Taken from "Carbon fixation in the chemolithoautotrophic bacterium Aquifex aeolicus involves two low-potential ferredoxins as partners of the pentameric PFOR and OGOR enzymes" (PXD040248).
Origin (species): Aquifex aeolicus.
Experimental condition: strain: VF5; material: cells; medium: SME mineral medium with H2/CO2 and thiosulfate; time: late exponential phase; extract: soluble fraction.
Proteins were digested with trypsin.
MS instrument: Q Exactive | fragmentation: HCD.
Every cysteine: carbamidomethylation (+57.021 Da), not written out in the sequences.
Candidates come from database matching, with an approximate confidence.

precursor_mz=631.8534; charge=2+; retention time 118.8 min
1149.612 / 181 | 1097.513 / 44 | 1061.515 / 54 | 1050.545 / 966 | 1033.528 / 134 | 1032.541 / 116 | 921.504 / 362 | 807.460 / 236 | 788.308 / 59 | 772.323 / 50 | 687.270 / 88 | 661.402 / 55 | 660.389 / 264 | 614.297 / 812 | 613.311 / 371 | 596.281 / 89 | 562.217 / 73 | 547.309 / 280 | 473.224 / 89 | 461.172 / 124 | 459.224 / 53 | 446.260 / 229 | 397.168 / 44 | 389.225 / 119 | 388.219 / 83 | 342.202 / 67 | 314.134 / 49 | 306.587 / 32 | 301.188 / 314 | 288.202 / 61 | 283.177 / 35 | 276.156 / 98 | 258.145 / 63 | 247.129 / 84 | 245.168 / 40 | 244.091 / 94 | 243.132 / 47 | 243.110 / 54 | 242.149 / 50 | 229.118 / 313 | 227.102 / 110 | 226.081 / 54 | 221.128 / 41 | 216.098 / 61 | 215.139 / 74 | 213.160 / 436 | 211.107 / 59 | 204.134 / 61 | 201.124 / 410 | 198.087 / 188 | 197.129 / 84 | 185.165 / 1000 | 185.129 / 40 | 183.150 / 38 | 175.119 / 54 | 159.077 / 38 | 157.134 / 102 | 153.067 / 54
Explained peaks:
y2 276.156
y4 446.260
y5 547.309
y6 660.389
y7 807.460
y8 921.504
y9 1050.545
y10 1149.612
b2 213.160
b3 342.202
y2-H2O 258.145
y9-H2O 1032.541
y9-NH3 1033.528
a2 185.165
internal TG 159.077
internal LT-H2O 197.129
internal VE-CO 201.124
internal VE-H2O 211.107
internal LT 215.139
internal EN-CO 216.098
internal EN-H2O 226.081
internal VE 229.118
internal LE 243.132
internal EN 244.091
Proposed sequence: IVENFLTGLEK
Probability correct: 0.99
Mods: none | Chemical formula: C58H95N13O18 | Mass error: +0.4 ppm | Backbone bonds with an ion: 8 of 10 | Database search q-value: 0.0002 | Protein: Uncharacterized protein aq_1453 (aq_1453, O67438) | Protein's organism: Aquifex aeolicus